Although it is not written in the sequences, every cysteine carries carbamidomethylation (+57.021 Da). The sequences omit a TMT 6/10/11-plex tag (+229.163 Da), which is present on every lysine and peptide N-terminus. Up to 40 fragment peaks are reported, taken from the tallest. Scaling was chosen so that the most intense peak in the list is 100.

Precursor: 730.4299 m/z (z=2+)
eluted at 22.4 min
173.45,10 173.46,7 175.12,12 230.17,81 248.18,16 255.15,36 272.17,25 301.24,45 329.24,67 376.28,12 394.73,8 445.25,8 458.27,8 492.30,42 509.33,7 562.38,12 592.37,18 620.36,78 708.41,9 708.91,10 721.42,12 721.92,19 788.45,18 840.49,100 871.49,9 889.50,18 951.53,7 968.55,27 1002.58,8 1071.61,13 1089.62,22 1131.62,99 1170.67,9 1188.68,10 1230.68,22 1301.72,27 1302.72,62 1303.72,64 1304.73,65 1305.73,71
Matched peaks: 175.12 (y1), 230.17 (whole tag), 255.15 (y2-NH3), 272.17 (y2), 301.24 (a1), 329.24 (b1), 458.27 (y4), 492.30 (b2), 592.37 (a3), 620.36 (b3), 721.42 (parent-H2O^2+), 721.92 (parent-NH3^2+), 788.45 (b5), 840.49 (y8), 871.49 (b6-H2O), 889.50 (b6), 951.53 (y9-NH3), 968.55 (y9), 1002.58 (b7), 1071.61 (b8-H2O), 1089.62 (b8), 1131.62 (y10), 1170.67 (b9-H2O), 1188.68 (b9)
Assignment: VYQPATISVPR - 99%
Modifications: only the fixed ones
Theoretical neutral mass: 1458.8398 Da
Explained intensity: 66%
Bond coverage: 9 of 10
Protein match: Dynein axonemal heavy chain 3 (DNAH3, Q8TD57)
Position in protein: 129-139
Protein's organism: Homo sapiens
Observed mass: 1458.845 Da
Residues the ladder does not order: P4-A5

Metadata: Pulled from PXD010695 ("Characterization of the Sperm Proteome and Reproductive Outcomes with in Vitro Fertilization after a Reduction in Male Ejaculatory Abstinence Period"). Sample origin: Homo sapiens. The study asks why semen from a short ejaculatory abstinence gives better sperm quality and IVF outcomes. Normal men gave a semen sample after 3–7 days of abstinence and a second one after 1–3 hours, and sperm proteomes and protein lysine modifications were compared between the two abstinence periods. The sample: material: sperm from semen; clinical group: normal. The peptides result from digestion with trypsin. The instrument was Orbitrap Fusion, and the fragmentation method was HCD.